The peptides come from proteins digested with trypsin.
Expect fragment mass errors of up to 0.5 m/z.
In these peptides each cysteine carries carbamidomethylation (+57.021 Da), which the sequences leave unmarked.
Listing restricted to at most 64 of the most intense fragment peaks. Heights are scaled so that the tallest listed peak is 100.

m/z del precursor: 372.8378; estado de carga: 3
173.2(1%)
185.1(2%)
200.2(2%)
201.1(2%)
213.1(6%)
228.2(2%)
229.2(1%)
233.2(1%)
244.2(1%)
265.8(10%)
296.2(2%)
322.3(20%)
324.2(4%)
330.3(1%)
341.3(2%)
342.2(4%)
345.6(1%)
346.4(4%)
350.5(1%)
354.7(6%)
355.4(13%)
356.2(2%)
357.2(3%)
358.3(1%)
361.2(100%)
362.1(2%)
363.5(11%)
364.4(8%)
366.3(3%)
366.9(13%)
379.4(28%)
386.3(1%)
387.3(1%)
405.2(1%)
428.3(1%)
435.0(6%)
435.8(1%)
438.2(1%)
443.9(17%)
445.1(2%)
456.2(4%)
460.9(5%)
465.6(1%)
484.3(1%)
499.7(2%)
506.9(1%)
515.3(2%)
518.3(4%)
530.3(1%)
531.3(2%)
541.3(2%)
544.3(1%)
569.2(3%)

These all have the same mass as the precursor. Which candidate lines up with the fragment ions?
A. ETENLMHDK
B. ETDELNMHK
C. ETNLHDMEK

ETENLMHDK, labeled A.

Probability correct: 0.99
Fragment annotation:
y6 2+: 379.4
y5 2+: 322.3
y7 2+: 443.9
precursor-H2O 3+: 366.9
y4 2+: 265.8
b2-H2O: 213.1
b3-H2O: 342.2
b5-H2O: 569.2